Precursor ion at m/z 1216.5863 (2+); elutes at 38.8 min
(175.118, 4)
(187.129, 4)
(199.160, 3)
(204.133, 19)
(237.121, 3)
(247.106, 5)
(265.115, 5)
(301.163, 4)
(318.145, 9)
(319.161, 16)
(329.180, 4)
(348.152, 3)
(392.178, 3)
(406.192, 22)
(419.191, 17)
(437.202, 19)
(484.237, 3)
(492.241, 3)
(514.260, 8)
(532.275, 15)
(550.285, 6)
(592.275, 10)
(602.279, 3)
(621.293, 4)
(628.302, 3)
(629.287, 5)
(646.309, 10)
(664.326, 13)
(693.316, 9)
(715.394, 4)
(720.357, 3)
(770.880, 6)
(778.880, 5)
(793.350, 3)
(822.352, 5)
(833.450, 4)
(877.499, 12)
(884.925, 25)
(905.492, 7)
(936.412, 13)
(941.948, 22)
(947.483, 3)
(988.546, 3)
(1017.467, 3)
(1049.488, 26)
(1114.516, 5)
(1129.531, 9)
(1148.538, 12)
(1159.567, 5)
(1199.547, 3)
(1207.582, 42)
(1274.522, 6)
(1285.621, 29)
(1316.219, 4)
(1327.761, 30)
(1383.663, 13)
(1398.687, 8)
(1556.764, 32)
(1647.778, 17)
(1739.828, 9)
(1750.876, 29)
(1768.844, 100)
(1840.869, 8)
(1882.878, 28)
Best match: ATYTLNPDGTIHVLNETWSN[+0.9840]GK
Probability: 99%
Next best: n/a
PTMs: deamidation on N20
Theoretical neutral mass: 2431.1656 Da
Intensity explained: 75%
Order not fixed by the main ion series: A1-T4, P7-D8, G9-T10, G21-K22
Ion assignments:
| m/z | ion |
|---|---|
| 204.133 | y2 |
| 237.121 | int. TY-CO |
| 247.106 | int. TY-H2O |
| 265.115 | int. TY |
| 318.145 | b3-H2O |
| 319.161 | y3 |
| 329.180 | int. TLN |
| 406.192 | y4 |
| 419.191 | b4-H2O |
| 437.202 | b4 |
| 484.237 | int. PDGTI |
| 492.241 | int. YTLN |
| 532.275 | b5-H2O |
| 550.285 | b5 |
| 592.275 | y5 |
| 621.293 | int. PDGTIH |
| 646.309 | b6-H2O |
| 664.326 | b6 |
| 693.316 | y6 |
| 778.880 | y14++ |
| 822.352 | y7 |
| 884.925 | y16++ |
| 936.412 | y8 |
| 941.948 | y17++ |
| 1017.467 | b10-NH3 |
| 1049.488 | y9 |
| 1129.531 | b11-H2O |
| 1148.538 | y10 |
| 1207.582 | precursor-H2O++ |
| 1285.621 | y11 |
| 1383.663 | b13 |
| 1398.687 | y12 |
| 1556.764 | y14 |
| 1739.828 | b16 |
| 1768.844 | y16 |
| 1882.878 | y17 |

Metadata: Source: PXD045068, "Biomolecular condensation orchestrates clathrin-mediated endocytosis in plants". Sampled organism(s): Arabidopsis thaliana. PSB-D Arabidopsis cell suspension cultures expressing AtEH1-linker-TurboID; biotinylated proteins streptavidin-enriched and digested; LC-MS/MS on Q Exactive; Mascot search; enrichment scored against unrelated-bait TurboID datasets. Experimental condition: strain: PSB-D; material: cell suspension culture. Protease used: trypsin. Measured on Q Exactive.